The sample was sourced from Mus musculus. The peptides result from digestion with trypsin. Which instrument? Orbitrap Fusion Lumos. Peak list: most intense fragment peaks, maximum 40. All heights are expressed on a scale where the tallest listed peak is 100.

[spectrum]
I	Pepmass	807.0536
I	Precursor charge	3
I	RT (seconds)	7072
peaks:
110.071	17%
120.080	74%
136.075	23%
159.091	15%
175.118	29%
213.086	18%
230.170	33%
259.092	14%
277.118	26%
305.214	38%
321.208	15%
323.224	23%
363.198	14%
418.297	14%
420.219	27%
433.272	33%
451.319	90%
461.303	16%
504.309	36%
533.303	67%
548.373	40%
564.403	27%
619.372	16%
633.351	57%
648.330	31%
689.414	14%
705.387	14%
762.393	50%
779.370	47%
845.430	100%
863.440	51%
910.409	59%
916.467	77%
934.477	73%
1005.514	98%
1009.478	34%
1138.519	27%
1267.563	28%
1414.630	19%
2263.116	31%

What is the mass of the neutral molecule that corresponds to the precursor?
With 1.00728 as the proton mass, (m/z − 1.00728) × 3 = 2418.139 Da.

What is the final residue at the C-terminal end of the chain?
Arginine, i.e. R.

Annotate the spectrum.
120.080 [imm F], 175.118 [y1], 259.092 [int(EE)], 277.118 [int(FE)], 305.214 [cleaved tag], 363.198 [y3], 420.219 [y4], 433.272 [b1], 504.309 [b2], 533.303 [y5], 633.351 [b3], 648.330 [y6], 762.393 [b4], 779.370 [y7], 845.430 [b5-H2O], 863.440 [b5], 910.409 [y8], 916.467 [b6-H2O], 934.477 [b6], 1005.514 [b7], 1009.478 [y9], 1138.519 [y10], 1267.563 [y11], 1414.630 [y12]

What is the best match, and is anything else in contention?
(tmtpro)-QAEETAAFEEVMMDIGSTR
Estimated confidence: very strong

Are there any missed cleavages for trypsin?
The peptide contains none.

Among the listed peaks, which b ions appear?
b1, b2, b3, b4, b5, b6 and b7.

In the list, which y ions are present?
y1, y3, y4, y5, y6, y7, y8, y9, y10, y11 and y12.